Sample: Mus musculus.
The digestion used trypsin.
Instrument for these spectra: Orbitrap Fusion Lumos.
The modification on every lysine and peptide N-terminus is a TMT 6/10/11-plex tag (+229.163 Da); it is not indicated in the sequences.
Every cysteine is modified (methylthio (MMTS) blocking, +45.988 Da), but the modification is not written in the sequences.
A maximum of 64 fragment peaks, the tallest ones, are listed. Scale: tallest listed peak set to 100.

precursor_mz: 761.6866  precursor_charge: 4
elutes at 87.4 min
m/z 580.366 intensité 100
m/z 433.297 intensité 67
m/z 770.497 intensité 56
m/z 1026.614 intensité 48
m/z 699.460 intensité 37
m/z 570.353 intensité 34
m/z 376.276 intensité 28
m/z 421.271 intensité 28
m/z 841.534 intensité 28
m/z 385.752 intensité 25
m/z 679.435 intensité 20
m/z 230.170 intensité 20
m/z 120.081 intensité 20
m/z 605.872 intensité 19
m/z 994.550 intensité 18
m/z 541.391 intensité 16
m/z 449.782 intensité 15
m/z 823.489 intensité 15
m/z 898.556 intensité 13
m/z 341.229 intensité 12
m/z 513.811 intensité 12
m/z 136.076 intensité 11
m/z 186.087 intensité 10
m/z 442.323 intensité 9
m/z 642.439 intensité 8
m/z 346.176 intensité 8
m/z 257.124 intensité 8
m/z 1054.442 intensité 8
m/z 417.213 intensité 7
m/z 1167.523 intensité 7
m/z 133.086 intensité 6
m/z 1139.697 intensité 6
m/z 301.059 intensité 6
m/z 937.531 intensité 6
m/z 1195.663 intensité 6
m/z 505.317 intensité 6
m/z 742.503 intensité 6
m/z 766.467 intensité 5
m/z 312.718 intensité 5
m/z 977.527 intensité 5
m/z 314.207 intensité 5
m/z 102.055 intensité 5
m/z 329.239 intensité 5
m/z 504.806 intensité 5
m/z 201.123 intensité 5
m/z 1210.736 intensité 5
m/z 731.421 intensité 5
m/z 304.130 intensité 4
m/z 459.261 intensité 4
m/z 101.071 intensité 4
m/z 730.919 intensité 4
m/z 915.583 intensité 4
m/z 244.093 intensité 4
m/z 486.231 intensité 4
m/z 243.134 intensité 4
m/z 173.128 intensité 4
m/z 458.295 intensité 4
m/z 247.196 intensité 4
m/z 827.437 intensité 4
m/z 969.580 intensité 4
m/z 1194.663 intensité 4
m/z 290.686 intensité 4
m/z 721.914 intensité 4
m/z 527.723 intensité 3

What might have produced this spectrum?
VLVTGAAGQIAYSLLYSIGNGSVFGK 99%

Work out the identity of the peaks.
101.07 is immonium Q | 120.08 is immonium F | 136.08 is immonium Y | 173.13 is internal VT-CO | 186.09 is internal GQ | 201.12 is internal VT | 230.17 is intact tag | 257.12 is internal AGQ | 290.69 is y3(2+) | 314.21 is internal LVT | 329.24 is b1 | 376.28 is y1 | 433.30 is y2 | 442.32 is b2 | 541.39 is b3 | 580.37 is y3 | 642.44 is b4 | 679.44 is y4 | 699.46 is b5 | 742.50 is a6 | 766.47 is y5 | 770.50 is b6 | 823.49 is y6 | 841.53 is b7 | 898.56 is b8 | 937.53 is y7 | 977.53 is y8-NH3 | 994.55 is y8 | 1026.61 is b9 | 1139.70 is b10 | 1194.66 is y10 | 1210.74 is b11

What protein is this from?
Malate dehydrogenase, cytoplasmic (Mdh1, P14152), residues 7 to 32.

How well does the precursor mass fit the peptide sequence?
Calculated m/z: 761.6863; error: +0.4 ppm.

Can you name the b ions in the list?
b1, b2, b3, b4, b5, b6, b7, b8, b9, b10 and b11.

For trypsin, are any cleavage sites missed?
No site was missed.